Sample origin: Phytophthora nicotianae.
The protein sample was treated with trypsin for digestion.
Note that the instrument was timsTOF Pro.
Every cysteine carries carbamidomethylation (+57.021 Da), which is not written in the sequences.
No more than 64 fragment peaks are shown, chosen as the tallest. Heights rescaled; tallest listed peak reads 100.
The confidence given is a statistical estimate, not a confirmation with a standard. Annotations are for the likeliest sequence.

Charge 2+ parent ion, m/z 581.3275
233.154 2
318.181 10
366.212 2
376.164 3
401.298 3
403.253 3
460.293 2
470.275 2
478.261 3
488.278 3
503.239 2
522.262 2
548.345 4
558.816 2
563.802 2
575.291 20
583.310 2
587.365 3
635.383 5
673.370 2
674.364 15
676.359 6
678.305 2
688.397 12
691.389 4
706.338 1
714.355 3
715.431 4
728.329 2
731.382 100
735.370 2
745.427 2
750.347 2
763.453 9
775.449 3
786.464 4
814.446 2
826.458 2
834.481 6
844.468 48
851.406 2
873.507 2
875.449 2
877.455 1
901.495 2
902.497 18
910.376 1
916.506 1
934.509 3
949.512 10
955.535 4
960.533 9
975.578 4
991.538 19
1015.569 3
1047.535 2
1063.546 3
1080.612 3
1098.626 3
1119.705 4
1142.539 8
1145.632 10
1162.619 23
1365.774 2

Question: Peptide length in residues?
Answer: The peptide has 11 residues.

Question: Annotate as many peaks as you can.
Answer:
575.291,y5
674.364,y6 +V
731.382,y7 +G
844.468,y8 +L
991.538,y9 +F
318.181,b3 +GLF
488.278,b5 +LG
587.365,b6 +V
714.355,y7-NH3
826.458,y8-H2O
470.275,b5-H2O
460.293,a5

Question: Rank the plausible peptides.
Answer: GLFLGVNNATR
Certainty: very strong, 99%

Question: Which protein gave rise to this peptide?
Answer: Acyl-CoA dehydrogenase (L915_01971, W2HIV8), residues 35 to 45; number of other genes with the same peptide: 1.

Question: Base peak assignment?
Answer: m/z 731.382 is y7: the last 7 residues (GVNNATR), charge 1+.